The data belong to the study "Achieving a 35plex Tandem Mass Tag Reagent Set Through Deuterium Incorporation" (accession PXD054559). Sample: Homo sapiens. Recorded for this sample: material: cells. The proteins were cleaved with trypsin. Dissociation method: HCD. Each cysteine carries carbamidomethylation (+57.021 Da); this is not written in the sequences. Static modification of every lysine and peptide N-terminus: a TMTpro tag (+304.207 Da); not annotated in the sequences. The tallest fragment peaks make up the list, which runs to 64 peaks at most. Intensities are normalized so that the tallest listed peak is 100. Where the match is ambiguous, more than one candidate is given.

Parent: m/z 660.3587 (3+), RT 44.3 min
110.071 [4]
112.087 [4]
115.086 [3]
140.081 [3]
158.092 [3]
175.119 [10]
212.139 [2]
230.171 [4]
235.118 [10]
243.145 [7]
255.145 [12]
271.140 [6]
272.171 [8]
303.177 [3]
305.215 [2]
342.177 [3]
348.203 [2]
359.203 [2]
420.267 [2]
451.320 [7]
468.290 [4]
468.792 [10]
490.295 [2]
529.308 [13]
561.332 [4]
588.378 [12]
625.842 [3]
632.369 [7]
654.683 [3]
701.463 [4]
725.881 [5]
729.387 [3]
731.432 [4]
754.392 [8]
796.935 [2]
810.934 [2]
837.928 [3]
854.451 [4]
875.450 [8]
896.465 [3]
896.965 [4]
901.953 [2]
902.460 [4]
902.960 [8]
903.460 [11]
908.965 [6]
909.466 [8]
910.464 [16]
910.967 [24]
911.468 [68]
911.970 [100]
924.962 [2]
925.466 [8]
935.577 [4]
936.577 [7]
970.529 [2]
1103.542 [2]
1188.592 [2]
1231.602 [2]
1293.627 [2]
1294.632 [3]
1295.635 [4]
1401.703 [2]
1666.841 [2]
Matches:
1) GQAAVQQLQAEGLSPR + a sodium ion in place of a proton (+21.982 Da) (site open) [90%]
Precursor neutral mass: 1978.054 Da
Annotation:
| m/z | ion |
|---|---|
| 112.087 | immonium R-NH3 |
| 158.092 | y1-NH3+ |
| 175.119 | y1+ |
| 255.145 | y2-NH3+ |
| 272.171 | y2+ |
| 305.215 | intact tag |
| 342.177 | y3-NH3+ |
| 359.203 | y3+ |
| 490.295 | b2+ |
| 529.308 | y5+ |
| 561.332 | b3+ |
| 632.369 | b4+ |
| 654.683 | precursor-NH3+++ |
| 731.432 | b5+ |
| 970.529 | b7-NH3+ |
| 1103.542 | y10-NH3+ |
| 1231.602 | y11-NH3+ |
| 1401.703 | y13-NH3+ |